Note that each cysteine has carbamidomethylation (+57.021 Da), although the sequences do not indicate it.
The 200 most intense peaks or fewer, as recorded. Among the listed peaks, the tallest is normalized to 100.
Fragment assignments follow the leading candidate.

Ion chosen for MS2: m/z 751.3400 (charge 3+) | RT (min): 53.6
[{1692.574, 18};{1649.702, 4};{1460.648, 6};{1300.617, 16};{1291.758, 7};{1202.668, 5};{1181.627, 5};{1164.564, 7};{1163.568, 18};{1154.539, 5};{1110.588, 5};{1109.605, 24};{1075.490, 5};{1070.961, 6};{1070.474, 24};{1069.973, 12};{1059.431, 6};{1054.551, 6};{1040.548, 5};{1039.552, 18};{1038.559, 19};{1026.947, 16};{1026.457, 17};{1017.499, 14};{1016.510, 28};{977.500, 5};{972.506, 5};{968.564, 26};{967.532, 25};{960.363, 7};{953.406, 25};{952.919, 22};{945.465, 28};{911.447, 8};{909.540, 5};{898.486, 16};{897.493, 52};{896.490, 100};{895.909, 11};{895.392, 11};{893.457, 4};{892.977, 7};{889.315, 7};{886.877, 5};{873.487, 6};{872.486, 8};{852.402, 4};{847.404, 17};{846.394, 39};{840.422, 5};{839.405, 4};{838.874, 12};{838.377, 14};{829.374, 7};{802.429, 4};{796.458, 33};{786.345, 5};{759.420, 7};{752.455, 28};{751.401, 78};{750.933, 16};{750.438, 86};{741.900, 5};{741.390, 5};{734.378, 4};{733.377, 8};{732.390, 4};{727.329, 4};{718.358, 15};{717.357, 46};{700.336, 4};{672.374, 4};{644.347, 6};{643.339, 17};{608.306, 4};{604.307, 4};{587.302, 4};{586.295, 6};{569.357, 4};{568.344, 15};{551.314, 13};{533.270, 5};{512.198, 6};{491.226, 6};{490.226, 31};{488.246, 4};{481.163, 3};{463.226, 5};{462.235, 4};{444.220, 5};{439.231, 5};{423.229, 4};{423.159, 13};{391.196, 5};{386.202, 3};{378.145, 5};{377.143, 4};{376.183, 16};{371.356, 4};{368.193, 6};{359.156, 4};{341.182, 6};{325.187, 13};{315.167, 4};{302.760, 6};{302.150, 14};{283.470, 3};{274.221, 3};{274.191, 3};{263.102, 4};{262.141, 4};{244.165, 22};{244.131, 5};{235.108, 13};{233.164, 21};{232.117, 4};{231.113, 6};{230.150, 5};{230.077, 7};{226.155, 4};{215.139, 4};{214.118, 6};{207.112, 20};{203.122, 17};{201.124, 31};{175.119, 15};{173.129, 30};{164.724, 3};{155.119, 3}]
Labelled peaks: y2 = 262.141, y3 = 376.183, y4 = 490.226, y7 = 717.357, y8 = 846.394, y9 = 945.465, y10 = 1016.510, y11 = 1163.568, y12 = 1300.617, y13 = 1460.648, y15++ = 838.377, y16++ = 895.392, y17++ = 952.919, y18++ = 1026.457, y19++ = 1069.973, b2 = 201.124, b4 = 463.226, b15 = 1649.702, y2-H2O = 244.131, y3-NH3 = 359.156, y5-NH3 = 586.295, y7-NH3 = 700.336, y8-NH3 = 829.374, y14-NH3++ = 786.345, y16-NH3++ = 886.877, a2 = 173.129, y4 iso1 = 491.226, y5-NH3 iso1 = 587.302, y7 iso1 = 718.358, y15++ iso1 = 838.874, y8 iso1 = 847.404, y19++ iso1 = 1070.474, y11 iso1 = 1164.564
First choice: LSFDNSQCHFAVEGGINNDK, 99%
Formula: C95H142N28O34S
Observed mass: 2250.998 Da
Order not shown by the fragments: S6-Q7, D19-K20

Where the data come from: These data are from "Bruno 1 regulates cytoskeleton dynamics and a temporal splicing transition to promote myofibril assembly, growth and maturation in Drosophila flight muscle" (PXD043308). Sample organism: Drosophila melanogaster. Digestion: trypsin. The instrument was Q Exactive HF, and the fragmentation method was HCD.